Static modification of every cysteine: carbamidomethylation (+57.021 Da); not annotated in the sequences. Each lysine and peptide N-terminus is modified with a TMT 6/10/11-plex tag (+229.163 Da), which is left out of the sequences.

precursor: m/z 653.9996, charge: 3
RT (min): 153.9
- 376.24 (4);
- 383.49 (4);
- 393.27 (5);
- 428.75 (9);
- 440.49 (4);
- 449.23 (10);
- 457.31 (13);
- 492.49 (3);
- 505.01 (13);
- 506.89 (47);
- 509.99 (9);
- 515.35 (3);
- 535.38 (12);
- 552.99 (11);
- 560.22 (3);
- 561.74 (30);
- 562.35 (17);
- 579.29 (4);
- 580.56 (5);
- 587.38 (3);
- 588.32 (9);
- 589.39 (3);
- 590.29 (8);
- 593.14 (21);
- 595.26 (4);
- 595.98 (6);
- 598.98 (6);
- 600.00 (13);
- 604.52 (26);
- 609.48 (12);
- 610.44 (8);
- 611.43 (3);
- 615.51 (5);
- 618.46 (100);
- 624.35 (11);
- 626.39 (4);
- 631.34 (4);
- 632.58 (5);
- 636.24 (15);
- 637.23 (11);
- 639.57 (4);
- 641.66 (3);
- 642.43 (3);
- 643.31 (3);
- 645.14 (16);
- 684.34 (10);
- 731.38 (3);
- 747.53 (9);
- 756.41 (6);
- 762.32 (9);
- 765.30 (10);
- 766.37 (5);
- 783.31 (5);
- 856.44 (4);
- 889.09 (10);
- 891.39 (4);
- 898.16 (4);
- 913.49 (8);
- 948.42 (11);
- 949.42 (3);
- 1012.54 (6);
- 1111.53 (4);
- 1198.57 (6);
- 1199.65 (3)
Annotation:
428.75  b7++
449.23  y4
457.31  b8++
506.89  b9++
535.38  b10++
560.22  y5-H2O
600.00  b11++
747.53  b14-H2O++
756.41  b14++
762.32  y7
856.44  b7
889.09  b17-H2O++
891.39  y8
898.16  b17++
913.49  b8
948.42  y9
949.42  y9 isotope
1012.54  b9
1198.57  b11
1199.65  b11 isotope
Likeliest peptide: VAAENAAGVGEPSEPSVF
Estimated confidence: 90%
Other possibilities: -
Elemental formula: C83[13C]4H135N20[15N]O30; Monoisotopic mass: 1958.9788 Da; Precursor mass error: -0.9 ppm; Intensity explained: 30%; Bond coverage: 7 of 17; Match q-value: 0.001; Cleavage: one end was not made by the enzyme; Residues whose order the peaks leave open: V1-A7, P12-E14, P15-V17

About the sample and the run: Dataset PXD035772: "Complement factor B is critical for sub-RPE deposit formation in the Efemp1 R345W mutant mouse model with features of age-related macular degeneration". Source species: Mus musculus. Proteins were subjected to digestion with trypsin. Acquisition details: instrument Orbitrap Fusion Lumos, fragmentation CID. Fragments were measured at unit resolution, so match them within 0.5 m/z.